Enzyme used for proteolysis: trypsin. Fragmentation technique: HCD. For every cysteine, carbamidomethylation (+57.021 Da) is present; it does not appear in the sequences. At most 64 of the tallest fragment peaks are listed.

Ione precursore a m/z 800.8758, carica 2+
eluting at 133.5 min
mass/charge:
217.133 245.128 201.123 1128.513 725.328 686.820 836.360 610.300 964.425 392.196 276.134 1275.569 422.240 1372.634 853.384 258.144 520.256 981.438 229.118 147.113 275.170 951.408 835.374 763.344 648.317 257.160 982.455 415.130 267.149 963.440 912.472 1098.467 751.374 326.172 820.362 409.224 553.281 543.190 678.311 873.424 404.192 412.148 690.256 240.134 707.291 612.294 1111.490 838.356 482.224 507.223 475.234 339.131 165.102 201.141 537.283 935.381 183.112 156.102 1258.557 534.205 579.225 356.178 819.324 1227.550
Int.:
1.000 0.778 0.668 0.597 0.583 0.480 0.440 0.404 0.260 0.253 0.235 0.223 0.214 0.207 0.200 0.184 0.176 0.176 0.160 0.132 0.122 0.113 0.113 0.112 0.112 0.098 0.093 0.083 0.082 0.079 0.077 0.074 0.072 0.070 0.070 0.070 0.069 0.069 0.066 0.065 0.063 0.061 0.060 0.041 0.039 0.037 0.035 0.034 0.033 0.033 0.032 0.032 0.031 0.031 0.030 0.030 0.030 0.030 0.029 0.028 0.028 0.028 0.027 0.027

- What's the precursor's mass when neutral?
  Neutral mass = 2 × (m/z − 1.00728) = 1599.737 Da.

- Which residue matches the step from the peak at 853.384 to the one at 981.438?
  The gap equals 128.054 and corresponds to glutamine (Q), which has a residue mass of 128.059.

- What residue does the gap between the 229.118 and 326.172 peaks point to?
  The separation is 97.054, consistent with proline (P) at residue mass 97.053.

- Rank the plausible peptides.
  DIPFFQQN[+0.9840]GMFQK
How sure: 0.99

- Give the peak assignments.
  147.113 -> y1; 201.123 -> a2; 217.133 -> PF-CO internal; 229.118 -> b2; 245.128 -> PF internal; 257.160 -> y2-H2O; 258.144 -> y2-NH3; 275.170 -> y2; 276.134 -> FQ internal; 326.172 -> b3; 392.196 -> PFF internal; 404.192 -> FQQ internal; 422.240 -> y3; 520.256 -> PFFQ internal; 553.281 -> y4; 610.300 -> y5; 648.317 -> PFFQQ internal; 678.311 -> y11-NH3^2+; 686.820 -> y11^2+; 725.328 -> y6; 763.344 -> PFFQQN[+0.9840] internal; 836.360 -> y7-NH3; 853.384 -> y7; 964.425 -> y8-NH3; 981.438 -> y8; 1111.490 -> y9-NH3; 1128.513 -> y9; 1258.557 -> y10-NH3; 1275.569 -> y10; 1372.634 -> y11

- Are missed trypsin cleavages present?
  No.

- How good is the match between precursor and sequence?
  The mass error is -1.3 ppm, as the calculated m/z is 800.8769.